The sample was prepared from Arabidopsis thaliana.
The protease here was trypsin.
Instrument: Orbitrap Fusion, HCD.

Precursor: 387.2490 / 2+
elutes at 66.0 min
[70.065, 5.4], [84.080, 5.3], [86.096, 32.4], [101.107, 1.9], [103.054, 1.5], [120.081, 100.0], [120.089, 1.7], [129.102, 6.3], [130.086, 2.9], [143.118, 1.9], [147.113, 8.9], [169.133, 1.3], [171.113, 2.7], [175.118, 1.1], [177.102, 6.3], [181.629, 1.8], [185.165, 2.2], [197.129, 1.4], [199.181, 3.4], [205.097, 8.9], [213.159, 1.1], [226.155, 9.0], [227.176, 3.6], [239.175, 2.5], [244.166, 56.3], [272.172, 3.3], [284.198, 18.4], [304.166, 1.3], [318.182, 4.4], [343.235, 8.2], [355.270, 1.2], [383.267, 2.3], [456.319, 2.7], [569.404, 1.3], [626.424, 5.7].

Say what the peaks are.
m/z 147.113: y(1)
m/z 244.166: y(2)
m/z 343.235: y(3)
m/z 456.319: y(4)
m/z 569.404: y(5)
m/z 626.424: y(6)
m/z 205.097: b(2)
m/z 318.182: b(3)
m/z 129.102: y(1)-H2O
m/z 130.086: y(1)-NH3
m/z 226.155: y(2)-H2O
m/z 177.102: a(2)
m/z 143.118: internal GL-CO
m/z 169.133: internal VP-CO
m/z 171.113: internal GL
m/z 185.165: internal IV-CO
m/z 197.129: internal VP
m/z 199.181: internal LI-CO
m/z 213.159: internal IV
m/z 227.176: internal LI
m/z 284.198: internal GLI
m/z 383.267: internal GLIV
m/z 70.065: P immonium
m/z 84.080: K-NH3 immonium
m/z 86.096: L/I immonium
m/z 101.107: K immonium
m/z 120.081: F immonium

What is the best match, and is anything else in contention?
FGLIVPK
Probability: 0.99

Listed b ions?
b2 and b3.

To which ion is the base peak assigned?
The signal at m/z 120.081 corresponds to F immonium, namely the immonium ion of phenylalanine.

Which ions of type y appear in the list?
y1, y2, y3, y4, y5 and y6.

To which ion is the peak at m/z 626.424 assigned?
m/z 626.424 is y(6): the last 6 residues (GLIVPK), charge 1+.